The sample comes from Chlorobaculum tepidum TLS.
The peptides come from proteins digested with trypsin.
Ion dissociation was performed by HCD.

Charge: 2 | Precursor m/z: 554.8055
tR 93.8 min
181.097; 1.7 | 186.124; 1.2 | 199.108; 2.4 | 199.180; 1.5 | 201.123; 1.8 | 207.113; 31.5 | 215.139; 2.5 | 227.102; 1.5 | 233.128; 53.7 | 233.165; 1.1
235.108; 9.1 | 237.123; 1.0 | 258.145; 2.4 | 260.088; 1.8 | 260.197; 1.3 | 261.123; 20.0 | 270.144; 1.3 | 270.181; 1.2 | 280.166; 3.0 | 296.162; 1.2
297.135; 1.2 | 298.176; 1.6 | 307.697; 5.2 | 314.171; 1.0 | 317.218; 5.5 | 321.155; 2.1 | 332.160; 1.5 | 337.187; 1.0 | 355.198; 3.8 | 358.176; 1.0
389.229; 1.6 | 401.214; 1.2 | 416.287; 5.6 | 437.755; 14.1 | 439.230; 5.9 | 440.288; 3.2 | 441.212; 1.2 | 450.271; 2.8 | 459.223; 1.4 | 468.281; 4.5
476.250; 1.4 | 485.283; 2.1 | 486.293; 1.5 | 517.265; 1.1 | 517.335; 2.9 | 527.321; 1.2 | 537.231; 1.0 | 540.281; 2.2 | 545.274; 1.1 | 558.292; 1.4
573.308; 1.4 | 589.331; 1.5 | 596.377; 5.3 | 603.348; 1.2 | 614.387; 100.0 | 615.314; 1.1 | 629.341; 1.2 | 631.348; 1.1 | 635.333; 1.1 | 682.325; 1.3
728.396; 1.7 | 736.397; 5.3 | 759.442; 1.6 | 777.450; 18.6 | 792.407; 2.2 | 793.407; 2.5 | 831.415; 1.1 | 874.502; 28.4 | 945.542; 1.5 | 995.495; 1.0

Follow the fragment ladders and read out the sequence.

Precursor at m/z 554.8055 and 2+, hence neutral mass 1107.596 Da.

From the C-terminus, the y series, with water plus one proton (19.018) as its origin:
y2 260.197: +241.179 = a gap that could be K + L/I
y3 317.218: +57.021 = G
y4 416.287: +99.069 = V
y5 517.335: +101.048 = T
y6 614.387: +97.052 = P
y7 777.450: +163.063 = Y
y8 874.502: +97.052 = P
y9 945.542: +71.040 = A
Going from the last y ion to the whole peptide (MH+): 163.06 = Y

b ladder, read from the N-terminal end, beginning with a proton (1.007):
b2 235.108: +234.101 = a gap that could be A + Y, or F + S, or H + P
b3 332.160: +97.052 = P

Reading, N- to C-terminus: YAPYPTVG{241.179} (unresolved stretches are given as masses).

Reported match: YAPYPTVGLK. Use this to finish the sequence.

LK accounts for the 241.179 gap (calc. 241.179).
Its calculated mass is 1107.596 Da, and the precursor gives 1107.596.

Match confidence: 99%
Ion assignments: 614.387 y6, 233.128 int. PY-28, 207.113 a2, 874.502 y8, 261.123 int. PY, 777.450 y7, 437.755 y8^2, 235.108 b2, 416.287 y4, 317.218 y3, 596.377 y6-18, 307.697 y6^2, 468.281 int. PTVGL, 355.198 int. PTVG, 280.166 int. PTV-18, 517.335 y5, 199.108 int. PT, 258.145 int. TVG, 201.123 int. TV, 181.097 int. PT-18, 759.442 y7-18, 298.176 int. PTV, 389.229 y7^2, 332.160 b3, 945.542 y9, 558.292 int. PYPTV, 459.223 int. PYPT, 260.197 y2, 270.181 int. VGL, 615.314 int. PYPTVG, 358.176 int. PYP